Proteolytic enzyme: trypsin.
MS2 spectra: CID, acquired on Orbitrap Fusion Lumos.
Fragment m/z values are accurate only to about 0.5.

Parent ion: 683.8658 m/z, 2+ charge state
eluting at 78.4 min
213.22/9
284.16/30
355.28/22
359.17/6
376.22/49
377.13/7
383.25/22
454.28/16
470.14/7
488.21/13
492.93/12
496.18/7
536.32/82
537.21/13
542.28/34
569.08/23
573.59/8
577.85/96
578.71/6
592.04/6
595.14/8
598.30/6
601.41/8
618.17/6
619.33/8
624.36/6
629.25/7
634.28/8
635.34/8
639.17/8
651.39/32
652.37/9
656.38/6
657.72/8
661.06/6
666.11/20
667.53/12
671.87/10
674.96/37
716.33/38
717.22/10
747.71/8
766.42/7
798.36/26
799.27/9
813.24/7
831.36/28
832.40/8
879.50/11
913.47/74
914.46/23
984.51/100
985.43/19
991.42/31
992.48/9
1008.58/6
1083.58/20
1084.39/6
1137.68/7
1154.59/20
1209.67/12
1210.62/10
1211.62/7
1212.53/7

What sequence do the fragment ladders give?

Given a precursor m/z of 683.8658 and a charge of 2+, the neutral mass equals 1365.717 Da.

y ladder, starting at 19.018 for water plus a proton, read from the C-terminus:
y1 376.22: +357.20 = K(+229.16)
y2 536.32: +160.10 = C(+57.02)
y4 798.36: +262.04 = tentatively D + F, or D + M(+15.99), or M + M, or V + Y, order unknown
y5 913.47: +115.11 = D
y6 984.51: +71.04 = A
y7 1083.58: +99.07 = V
y8 1154.59: +71.01 = A
End of the y ladder to MH+: 212.13 = tentatively D + P, or L/I + V, order unknown

b fragments, read from the N-terminus, starting with one proton (1.007):
b2 213.22: +212.21 = tentatively D + P, or L/I + V, order unknown
b3 284.16: +70.94 = A
b4 383.25: +99.09 = V
b5 454.28: +71.03 = A
b? 831.36: +377.08 = an unresolved gap
b? 991.42: +160.06 = C(+57.02)
Spacing between the final b ion and MH+ minus water: 357.29 = K(+229.16)

Reading, N- to C-terminus: [212.21]AVAD[262.04]C[Carbamidomethyl]K[TMT6plex] (unresolved stretches are given as masses).

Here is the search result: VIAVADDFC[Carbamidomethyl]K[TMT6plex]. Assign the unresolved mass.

VI weighs 212.152, for the gap of 212.21.
DF weighs 262.095, for the gap of 262.04.
The whole peptide comes to 1365.717 Da, against 1365.717 measured.

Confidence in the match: 0.99
Marked peaks: b2+ = 213.22, b3+ = 284.16, a4+ = 355.28, y1-NH3+ = 359.17, y1+ = 376.22, y1+ 13C = 377.13, b4+ = 383.25, b5+ = 454.28, y6++ = 492.93, y2+ = 536.32, y2+ 13C = 537.21, y7++ = 542.28, y8++ = 577.85, y9++ = 634.28, a7+ = 656.38, parent-H2O++ = 674.96, y4+ = 798.36, y4+ 13C = 799.27, b8+ = 831.36, b8+ 13C = 832.40, y5+ = 913.47, y5+ 13C = 914.46, y6+ = 984.51, y6+ 13C = 985.43, b9+ = 991.42, b9+ 13C = 992.48, y7+ = 1083.58, y7+ 13C = 1084.39, y8-NH3+ = 1137.68, y8+ = 1154.59